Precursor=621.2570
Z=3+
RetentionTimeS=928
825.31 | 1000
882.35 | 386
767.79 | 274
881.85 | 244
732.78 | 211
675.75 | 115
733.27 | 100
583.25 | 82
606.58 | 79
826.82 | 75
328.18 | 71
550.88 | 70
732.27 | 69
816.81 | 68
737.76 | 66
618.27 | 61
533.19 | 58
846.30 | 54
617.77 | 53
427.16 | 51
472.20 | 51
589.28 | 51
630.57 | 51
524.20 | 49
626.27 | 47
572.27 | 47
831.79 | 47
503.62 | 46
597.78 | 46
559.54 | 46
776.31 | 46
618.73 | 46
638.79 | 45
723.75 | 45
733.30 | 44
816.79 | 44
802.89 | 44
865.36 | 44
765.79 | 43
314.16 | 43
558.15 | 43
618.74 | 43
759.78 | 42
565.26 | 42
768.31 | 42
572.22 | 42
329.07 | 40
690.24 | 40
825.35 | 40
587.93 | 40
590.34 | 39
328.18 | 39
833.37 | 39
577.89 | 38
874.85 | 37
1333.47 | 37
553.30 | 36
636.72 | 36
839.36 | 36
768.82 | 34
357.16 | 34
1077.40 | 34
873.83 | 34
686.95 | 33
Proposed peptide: VLDANNC[Carbamidomethyl]DY[Phospho]EQRER (90%)
Chemical formula: C71H113N24O31PS | Error: +1.6 ppm | Share of listed intensity explained: 42% | Backbone bonds with an ion: 4 of 13 | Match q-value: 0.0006 | From protein: MAP/microtubule affinity-regulating kinase 3 (MARK3, P27448) | Organism: Homo sapiens
Peak labels: 732.27: y(10)++ | 767.79: y(11)++ | 825.31: y(12)++ | 881.85: y(13)++ | 328.18: b(3) | 723.75: y(10)-NH3++ | 816.79: y(12)-NH3++ | 882.35: y(13)++ 13C

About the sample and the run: Sampled organism(s): Homo sapiens. Sample conditions: strain: HEK293T; material: cell lysate; extract: TiO2 phosphopeptide enrichment. Digested with trypsin.